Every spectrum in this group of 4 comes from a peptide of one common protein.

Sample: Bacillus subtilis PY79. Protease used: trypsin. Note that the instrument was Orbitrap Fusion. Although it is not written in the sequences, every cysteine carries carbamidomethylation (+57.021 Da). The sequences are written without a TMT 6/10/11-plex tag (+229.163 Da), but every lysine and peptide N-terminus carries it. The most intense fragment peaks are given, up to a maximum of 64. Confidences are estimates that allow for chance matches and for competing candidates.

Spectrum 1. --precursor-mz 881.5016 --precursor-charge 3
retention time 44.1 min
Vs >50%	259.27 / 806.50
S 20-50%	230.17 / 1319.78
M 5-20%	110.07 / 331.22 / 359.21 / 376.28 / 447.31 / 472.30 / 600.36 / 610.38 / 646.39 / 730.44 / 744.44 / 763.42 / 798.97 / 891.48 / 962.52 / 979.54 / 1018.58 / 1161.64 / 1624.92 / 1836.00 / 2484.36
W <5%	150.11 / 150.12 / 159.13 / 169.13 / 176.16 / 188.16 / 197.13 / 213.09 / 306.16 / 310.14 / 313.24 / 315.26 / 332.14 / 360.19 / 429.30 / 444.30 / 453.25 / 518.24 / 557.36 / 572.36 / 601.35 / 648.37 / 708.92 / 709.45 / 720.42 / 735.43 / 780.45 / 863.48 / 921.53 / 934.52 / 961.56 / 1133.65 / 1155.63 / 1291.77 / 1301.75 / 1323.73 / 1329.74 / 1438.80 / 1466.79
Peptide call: ELQYQAKPAHPDPVYAK
Estimated confidence: confident
Fragment matches:
y1: 376.28
y2: 447.31
y3: 610.38
y4: 709.45
y5: 806.50
y6: 921.53
y7: 1018.58
y8: 1155.63
y10: 1323.73
b1: 359.21
b2: 472.30
b3: 600.36
b4: 763.42
b5: 891.48
b6: 962.52
b7: 1319.78
b8²⁺: 708.92
b9²⁺: 744.44
b10: 1624.92
y2-H2O: 429.30
y16-H2O²⁺: 1133.65
b9-H2O²⁺: 735.43
a1: 331.22
a2: 444.30
a3: 572.36
a5: 863.48
a6: 934.52
a7: 1291.77
int. PV-CO: 169.13
int. PV: 197.13
int. PD: 213.09
int. PAH: 306.16
int. PDP: 310.14
int. PVY: 360.19
int. PAHPD: 518.24
int. QAK: 557.36
int. YQAK: 720.42
imm(H): 110.07
tag ion: 230.17

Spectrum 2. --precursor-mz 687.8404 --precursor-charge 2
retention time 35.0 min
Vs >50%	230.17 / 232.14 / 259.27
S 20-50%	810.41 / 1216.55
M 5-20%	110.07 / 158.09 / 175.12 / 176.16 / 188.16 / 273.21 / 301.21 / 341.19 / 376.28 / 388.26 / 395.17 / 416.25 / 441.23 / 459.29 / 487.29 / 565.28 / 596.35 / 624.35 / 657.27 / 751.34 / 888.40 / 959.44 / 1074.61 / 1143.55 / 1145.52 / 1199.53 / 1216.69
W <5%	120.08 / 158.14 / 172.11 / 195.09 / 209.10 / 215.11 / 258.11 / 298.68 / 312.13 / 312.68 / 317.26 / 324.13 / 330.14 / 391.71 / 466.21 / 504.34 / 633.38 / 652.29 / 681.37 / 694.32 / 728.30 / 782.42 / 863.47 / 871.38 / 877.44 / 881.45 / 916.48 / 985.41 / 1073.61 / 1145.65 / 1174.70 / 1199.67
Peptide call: WAHGEAFDGR
Estimated confidence: confident
Fragment matches:
y1: 175.12
y2: 232.14
y5: 565.28
y6: 694.32
y7: 751.34
y8: 888.40
y9: 959.44
b1: 416.25
b2: 487.29
b3: 624.35
b4: 681.37
b5: 810.41
b6: 881.45
b6²⁺: 441.23
b8: 1143.55
y1-NH3: 158.09
y2-NH3: 215.11
y3-NH3: 330.14
y8-NH3: 871.38
a1: 388.26
a2: 459.29
a3: 596.35
a5: 782.42
int. GEA: 258.11
int. HGE: 324.13
int. AHGE: 395.17
imm(H): 110.07
imm(F): 120.08
tag ion: 230.17

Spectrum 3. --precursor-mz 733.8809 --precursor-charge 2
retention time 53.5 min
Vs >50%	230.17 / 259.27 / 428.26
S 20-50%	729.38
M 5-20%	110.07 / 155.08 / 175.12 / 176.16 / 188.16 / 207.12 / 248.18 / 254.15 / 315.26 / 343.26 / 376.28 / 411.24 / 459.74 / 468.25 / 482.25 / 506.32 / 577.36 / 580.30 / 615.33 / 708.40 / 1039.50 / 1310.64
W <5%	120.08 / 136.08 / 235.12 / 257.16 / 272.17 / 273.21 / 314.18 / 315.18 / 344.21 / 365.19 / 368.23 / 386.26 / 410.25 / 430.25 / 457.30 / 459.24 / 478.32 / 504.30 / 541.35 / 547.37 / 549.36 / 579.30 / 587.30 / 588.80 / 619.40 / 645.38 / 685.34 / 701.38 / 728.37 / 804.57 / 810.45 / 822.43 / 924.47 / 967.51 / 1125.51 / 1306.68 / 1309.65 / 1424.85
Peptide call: LYAMTDDPGVR
Estimated confidence: confident
Fragment matches:
y1: 175.12
y4: 428.26
b1: 343.26
b2: 506.32
b3: 577.36
b4: 708.40
b6: 924.47
b7: 1039.50
y2-NH3: 257.16
y3-NH3: 314.18
y4-H2O: 410.25
y4-NH3: 411.24
a1: 315.26
a2: 478.32
a3: 549.36
int. PGV: 254.15
imm(Y): 136.08
tag ion: 230.17

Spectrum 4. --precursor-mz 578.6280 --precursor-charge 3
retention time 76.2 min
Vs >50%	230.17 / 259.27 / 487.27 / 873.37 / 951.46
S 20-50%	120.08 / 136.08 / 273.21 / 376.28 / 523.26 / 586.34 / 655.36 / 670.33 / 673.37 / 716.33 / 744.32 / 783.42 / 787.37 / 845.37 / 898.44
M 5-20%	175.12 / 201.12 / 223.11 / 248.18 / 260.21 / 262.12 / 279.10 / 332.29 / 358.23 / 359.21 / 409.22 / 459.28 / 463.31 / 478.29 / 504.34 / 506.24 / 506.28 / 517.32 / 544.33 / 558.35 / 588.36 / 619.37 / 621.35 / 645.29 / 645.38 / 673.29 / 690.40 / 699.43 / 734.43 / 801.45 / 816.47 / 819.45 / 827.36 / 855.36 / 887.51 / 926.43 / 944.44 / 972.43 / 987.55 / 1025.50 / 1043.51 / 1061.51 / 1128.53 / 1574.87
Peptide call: QEVSYDLFNFSR
Estimated confidence: confident
Fragment matches:
y1: 175.12
y3: 409.22
y4: 523.26
y5: 670.33
y6: 783.42
y7: 898.44
y8: 1061.51
b1: 358.23
b2: 487.27
b3: 586.34
b4: 673.37
b6: 951.46
y4-NH3: 506.24
b4-H2O: 655.36
a2: 459.28
a3: 558.35
a4: 645.38
int. FN: 262.12
int. YD: 279.10
imm(F): 120.08
imm(Y): 136.08
tag ion: 230.17

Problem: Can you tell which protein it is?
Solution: Uncharacterized protein YjqC (yjqC, O34423).

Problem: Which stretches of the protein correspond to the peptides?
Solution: ELQYQAKPAHPDPVYAK (7-23), LYAMTDDPGVR (160-170), QEVSYDLFNFSR (214-225), WAHGEAFDGR (234-243).

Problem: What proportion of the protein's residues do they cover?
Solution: 50 out of 278 residues (18%).